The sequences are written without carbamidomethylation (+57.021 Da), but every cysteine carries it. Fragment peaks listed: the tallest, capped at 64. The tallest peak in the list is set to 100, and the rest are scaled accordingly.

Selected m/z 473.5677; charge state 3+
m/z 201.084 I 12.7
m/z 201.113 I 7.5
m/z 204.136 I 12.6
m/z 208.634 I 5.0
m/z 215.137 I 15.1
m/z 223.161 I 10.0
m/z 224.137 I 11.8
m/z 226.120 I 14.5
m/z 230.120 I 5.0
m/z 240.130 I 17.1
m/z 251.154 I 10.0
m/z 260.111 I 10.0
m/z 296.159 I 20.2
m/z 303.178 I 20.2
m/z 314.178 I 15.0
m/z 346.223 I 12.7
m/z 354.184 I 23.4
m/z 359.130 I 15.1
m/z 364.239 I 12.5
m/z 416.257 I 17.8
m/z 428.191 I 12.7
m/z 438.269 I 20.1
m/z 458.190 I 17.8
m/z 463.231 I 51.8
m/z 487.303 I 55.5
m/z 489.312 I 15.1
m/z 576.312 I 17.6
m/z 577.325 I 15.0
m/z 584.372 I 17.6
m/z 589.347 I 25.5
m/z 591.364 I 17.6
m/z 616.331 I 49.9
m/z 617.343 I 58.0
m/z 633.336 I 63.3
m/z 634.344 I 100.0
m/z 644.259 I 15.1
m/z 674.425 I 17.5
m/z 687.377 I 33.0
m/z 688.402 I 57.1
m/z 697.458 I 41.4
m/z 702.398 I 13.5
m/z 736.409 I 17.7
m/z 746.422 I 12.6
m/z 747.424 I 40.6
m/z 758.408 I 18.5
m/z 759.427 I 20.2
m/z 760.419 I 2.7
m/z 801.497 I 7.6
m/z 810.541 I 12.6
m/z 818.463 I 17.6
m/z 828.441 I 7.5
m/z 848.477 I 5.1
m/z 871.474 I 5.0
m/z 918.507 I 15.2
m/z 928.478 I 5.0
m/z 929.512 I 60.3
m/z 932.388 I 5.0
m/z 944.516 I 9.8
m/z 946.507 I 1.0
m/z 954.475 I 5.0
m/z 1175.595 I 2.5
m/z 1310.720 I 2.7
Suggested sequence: SSDSVGQAAEALQR [90%]
Calculated monoisotopic mass: 1417.6797 Da; Explained intensity: 19%; Bonds covered: 6 of 13; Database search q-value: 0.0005; Order not shown by the fragments: S1-Q7, Q13-R14
Peak assignments: [(303.18, "y2"), (416.26, "y3"), (208.63, "y3 2+"), (487.30, "y4"), (616.33, "y5"), (687.38, "y6"), (758.41, "y7"), (932.39, "b10"), (458.19, "b5-H2O"), (644.26, "b7-NH3")]
Probable co-eluting peptide: EALGLMQGK [z=2] - b2 201.08, y4 463.23, y5 576.31, y6 633.34, y7 746.42

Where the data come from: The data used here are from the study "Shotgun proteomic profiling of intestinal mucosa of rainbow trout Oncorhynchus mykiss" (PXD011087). Sample: Oncorhynchus mykiss. Sample details: material: posterior intestinal mucosa; treatment: mock exposure (sterile tryptic soya broth); time: 3 days post exposure; extract: FASP tryptic digest. The protein sample was treated with trypsin for digestion. Spectrometer: TripleTOF 5600.